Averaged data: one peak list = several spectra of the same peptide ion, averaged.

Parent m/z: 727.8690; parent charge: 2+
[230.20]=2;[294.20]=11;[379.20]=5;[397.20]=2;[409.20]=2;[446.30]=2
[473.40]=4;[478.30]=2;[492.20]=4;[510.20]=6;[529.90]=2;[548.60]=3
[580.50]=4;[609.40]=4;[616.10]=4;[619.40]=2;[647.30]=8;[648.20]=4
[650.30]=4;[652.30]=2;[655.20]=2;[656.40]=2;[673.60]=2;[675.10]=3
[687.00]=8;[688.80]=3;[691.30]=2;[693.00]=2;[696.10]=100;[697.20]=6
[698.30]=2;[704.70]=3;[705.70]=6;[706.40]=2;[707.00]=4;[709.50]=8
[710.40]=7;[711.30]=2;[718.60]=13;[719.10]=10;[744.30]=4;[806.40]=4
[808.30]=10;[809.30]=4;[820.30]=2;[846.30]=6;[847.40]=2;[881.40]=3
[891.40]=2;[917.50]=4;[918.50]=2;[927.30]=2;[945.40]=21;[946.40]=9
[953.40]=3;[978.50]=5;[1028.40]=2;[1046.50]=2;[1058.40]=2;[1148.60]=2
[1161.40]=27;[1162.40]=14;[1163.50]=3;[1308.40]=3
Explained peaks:
y2	294.20
y3	409.20
y5	609.40
y7	808.30
y9²⁺	529.90
b4	397.20
b6	647.30
b8	846.30
b10	1046.50
b11	1161.40
b12	1308.40
b4-H2O	379.20
b10-H2O	1028.40
a6	619.40
a9	917.50
y8 or b9	945.40
prec-H2O²⁺	719.10
b6 iso1	648.20
y7 iso1	809.30
b8 iso1	847.40
b11 iso1	1162.40
Possible peptides:
1) Q[Gln->pyro-Glu]IATLHAQVTDM[Oxidation]K: confident
Modifications: cyclisation to pyroglutamate on Q1 and oxidation on M12
Explained intensity: 36%
Source protein: Myosin-9 (Myh9, Q62812)
Taxon: Rattus norvegicus
Order not shown by the fragments: Q1-T4, L5-H6, A7-Q8, V9-T10

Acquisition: organism=Rattus norvegicus. Spectra were acquired by CID fragmentation. Fragment m/z values are accurate only to about 0.5.